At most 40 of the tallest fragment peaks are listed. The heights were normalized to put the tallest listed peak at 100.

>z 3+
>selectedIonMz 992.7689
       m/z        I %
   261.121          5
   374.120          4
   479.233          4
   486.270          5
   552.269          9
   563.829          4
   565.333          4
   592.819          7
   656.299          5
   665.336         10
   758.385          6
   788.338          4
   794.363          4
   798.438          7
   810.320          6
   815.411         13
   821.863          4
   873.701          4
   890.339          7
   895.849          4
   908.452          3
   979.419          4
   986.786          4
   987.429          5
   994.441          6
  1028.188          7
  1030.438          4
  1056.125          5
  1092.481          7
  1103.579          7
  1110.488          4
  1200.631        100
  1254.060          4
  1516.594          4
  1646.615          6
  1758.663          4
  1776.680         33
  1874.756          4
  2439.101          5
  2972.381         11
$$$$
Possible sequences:
#1 KPEDWDEEMDGEWEPPVIQNP(+15.99)EYK (prob. 30%)
Neutral mass: 2975.285 Da
Peak identities:
* 552.27 = y4
* 794.36 = y6
* 1103.58 = y9
* 1200.63 = y10
* 665.34 = y11++
* 758.39 = y12++
* 1254.06 = y20++
* 656.30 = b5
* 1776.68 = b14
* 1030.44 = y17-NH3++
* 1758.66 = b14-H2O
* 374.12 = int DEE

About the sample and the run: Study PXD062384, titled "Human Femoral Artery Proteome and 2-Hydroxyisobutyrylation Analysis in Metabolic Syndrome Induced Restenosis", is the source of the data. Biological source: Homo sapiens. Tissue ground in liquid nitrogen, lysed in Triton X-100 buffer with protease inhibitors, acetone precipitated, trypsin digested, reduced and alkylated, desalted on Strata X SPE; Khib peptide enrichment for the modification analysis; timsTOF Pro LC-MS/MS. Peptides were generated by digestion with trypsin. Measured on timsTOF Pro. Fragment m/z values are singly charged equivalents where a charge could be assigned, and as recorded otherwise.